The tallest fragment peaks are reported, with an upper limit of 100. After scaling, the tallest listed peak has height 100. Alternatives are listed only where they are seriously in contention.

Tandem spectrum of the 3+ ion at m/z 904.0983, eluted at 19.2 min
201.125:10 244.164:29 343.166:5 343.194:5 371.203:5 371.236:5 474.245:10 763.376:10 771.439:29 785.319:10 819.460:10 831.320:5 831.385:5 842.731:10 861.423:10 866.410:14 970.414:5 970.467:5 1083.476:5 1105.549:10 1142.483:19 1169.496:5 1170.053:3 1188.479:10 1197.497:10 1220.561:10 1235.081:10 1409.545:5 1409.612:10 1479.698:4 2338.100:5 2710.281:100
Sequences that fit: {"LAGMESDAERDAYC(cam)KELGAQSALPK": "strong"}
PTMs: carbamidomethylation on C14
Chemical formula: C113H184N32O41S2
Monoisotopic mass: 2709.2738 Da
Intensity explained: 58%
Peak identities:
- 244.164: y2
- 771.439: y8
- 785.319: b14^2
- 842.731: y23^3
- 866.410: y24^3
- 970.414: b17^2
- 1235.081: y22^2
- 1409.612: b13
- 2338.100: y21
- 2710.281: precursor

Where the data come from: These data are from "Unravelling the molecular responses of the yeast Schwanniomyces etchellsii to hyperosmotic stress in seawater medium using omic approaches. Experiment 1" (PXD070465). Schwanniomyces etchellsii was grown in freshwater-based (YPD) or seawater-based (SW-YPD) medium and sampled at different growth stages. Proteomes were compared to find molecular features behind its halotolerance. Conditions of this sample: organism: Schwanniomyces etchellsii; strain: CECT 11406; material: yeast cells. The sample was digested using trypsin. Instrument = TripleTOF 6600+.